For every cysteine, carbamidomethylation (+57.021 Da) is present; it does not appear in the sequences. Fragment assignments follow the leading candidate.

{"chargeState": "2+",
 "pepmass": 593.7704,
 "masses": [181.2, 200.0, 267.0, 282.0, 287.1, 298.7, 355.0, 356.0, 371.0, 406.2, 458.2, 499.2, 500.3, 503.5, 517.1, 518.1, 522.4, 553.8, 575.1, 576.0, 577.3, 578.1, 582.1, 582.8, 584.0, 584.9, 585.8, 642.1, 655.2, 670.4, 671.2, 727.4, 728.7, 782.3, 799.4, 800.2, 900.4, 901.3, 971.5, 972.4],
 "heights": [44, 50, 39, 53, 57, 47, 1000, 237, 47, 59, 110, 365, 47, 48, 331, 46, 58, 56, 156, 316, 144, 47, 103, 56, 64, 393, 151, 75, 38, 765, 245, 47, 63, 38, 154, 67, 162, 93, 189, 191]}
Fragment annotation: 458.2 [y4+]; 670.4 [y6+]; 799.4 [y7+]; 900.4 [y8+]; 971.5 [y9+]; 287.1 [b3+]; 517.1 [b5+]; 782.3 [y7-NH3+]; 371.0 [b4-NH3+]; 499.2 [b5-H2O+]; 584.9 [prec-H2O++]; 518.1 [b5+ isotope]; 671.2 [y6+ isotope]; 901.3 [y8+ isotope]
First choice: SQATEPDPEGR [secure]
Mods: none
Elemental formula: C47H75N15O21
Matched intensity: 48%
Protein: Plant heme peroxidase family profile domain-containing protein (KP509_09G055900, A0A8T2U0F1)
Residues: 242-252
Species: Ceratopteris richardii
Order taken from the database: S1-Q2, P6-D7, P8-R11

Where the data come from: Sample from Ceratopteris richardii. Recorded for this sample: run type: fraction series; material: frond extract; extract: native extract, size exclusion chromatography. Peptides were produced with trypsin as the protease. For these measurements the instrument was Orbitrap Fusion. Fragment tolerance: 0.5 m/z.